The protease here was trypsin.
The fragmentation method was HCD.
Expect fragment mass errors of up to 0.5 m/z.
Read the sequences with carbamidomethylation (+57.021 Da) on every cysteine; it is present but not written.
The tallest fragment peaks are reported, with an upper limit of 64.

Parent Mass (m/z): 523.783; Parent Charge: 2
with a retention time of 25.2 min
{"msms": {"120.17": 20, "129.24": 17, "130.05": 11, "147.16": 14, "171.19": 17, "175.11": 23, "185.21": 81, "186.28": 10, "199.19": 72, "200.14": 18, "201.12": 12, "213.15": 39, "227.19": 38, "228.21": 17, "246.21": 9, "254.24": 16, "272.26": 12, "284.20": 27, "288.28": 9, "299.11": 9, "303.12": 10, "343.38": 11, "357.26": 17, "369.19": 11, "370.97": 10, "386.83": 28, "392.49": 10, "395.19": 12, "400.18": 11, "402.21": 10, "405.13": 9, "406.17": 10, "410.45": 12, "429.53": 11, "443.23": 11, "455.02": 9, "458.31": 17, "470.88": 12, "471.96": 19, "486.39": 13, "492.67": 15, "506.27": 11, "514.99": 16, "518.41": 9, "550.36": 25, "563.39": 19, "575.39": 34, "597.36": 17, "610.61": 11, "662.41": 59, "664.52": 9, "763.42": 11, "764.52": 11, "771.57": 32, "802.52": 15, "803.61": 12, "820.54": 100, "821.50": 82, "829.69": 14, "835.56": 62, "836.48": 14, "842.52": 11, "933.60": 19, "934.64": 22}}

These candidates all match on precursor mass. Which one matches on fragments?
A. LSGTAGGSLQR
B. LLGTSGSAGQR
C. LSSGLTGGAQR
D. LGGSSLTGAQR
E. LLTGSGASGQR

(B)
The number of matched b and y ions is 5 for A, 13 for B, 6 for C, 8 for D and 11 for E.

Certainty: 99%
What each peak is: 175.11 is y1; 303.12 is y2; 518.41 is y5; 575.39 is y6; 288.28 is y6(2+); 662.41 is y7; 763.42 is y8; 820.54 is y9; 933.60 is y10; 227.19 is b2; 284.20 is b3; 199.19 is a2; 357.26 is a4; 514.99 is prec-18(2+)